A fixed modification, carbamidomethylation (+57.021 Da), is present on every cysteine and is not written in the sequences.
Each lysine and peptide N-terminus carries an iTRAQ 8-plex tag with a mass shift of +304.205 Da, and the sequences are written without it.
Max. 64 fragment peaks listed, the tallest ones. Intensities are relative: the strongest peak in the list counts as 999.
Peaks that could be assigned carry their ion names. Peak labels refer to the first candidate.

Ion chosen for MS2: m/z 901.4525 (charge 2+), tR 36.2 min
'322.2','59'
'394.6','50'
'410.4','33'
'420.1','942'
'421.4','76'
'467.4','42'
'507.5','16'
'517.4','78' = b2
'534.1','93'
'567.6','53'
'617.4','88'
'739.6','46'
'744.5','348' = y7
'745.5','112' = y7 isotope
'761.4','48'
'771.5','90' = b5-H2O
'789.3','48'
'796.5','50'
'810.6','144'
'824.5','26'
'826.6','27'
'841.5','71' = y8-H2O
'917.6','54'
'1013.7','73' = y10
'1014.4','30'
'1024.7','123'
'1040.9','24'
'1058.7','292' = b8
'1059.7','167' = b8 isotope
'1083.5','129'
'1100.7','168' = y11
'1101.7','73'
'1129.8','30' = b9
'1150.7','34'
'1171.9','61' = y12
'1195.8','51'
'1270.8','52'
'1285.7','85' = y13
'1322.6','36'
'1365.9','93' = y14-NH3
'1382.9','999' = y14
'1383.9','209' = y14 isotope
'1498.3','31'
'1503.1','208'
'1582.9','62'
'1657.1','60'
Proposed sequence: DPNASPGDAGEQAIR
Probability correct: 99%
Close rivals: -
Modifications: only the fixed ones; Molecular formula: C67[13C]7H120N23[15N]O28; Mass error: -0.3 ppm; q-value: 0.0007; Protein: Vinculin (Vcl, P85972); Position in protein: 286-300; Neutral mass: 1800.890 Da

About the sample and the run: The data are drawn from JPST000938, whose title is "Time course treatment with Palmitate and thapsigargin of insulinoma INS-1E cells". Sample from Rattus rattus. Conditions of this sample: material: INS-1E insulinoma cells; strain: INS-1E. Protein cleavage by trypsin. Fragment spectra were generated by CID and measured on LTQ Orbitrap Velos. Fragment tolerance: 0.5 m/z.